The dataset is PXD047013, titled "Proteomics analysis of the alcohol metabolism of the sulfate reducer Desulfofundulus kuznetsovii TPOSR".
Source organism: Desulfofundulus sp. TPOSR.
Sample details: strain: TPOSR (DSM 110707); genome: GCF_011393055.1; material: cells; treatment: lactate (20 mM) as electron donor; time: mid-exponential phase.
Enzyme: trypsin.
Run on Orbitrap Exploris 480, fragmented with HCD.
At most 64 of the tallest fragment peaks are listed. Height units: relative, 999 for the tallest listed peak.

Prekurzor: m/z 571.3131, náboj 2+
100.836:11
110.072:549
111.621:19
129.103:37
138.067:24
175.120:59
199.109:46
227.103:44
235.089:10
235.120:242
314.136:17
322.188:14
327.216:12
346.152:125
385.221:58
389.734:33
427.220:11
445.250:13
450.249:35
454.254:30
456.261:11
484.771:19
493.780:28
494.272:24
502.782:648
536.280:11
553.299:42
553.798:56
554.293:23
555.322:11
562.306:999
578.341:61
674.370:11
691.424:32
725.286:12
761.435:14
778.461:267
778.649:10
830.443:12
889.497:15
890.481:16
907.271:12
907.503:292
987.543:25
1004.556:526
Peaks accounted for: y1 = 175.120, y2 = 322.188, y3 = 450.249, y4 = 578.341, y5 = 691.424, y6 = 778.461, y6++ = 389.734, y7 = 907.503, y7++ = 454.254, y8 = 1004.556, y8++ = 502.782, b2 = 235.120, y6-NH3 = 761.435, y7-H2O = 889.497, y7-NH3 = 890.481, y7-H2O++ = 445.250, y8-H2O++ = 493.780, y8-NH3++ = 494.272, b3-H2O = 346.152, b6-H2O = 674.370, prec-H2O++ = 562.306, int PE-CO = 199.109, int PE = 227.103, int PES = 314.136, int PESL = 427.220, imm. H = 110.072
Matches:
1. HPESLKQFR	confident
Calculated mass: 1140.6040 Da | Precursor error: +6.7 ppm | Cleavages seen: 8 of 8 | Order taken from the database: none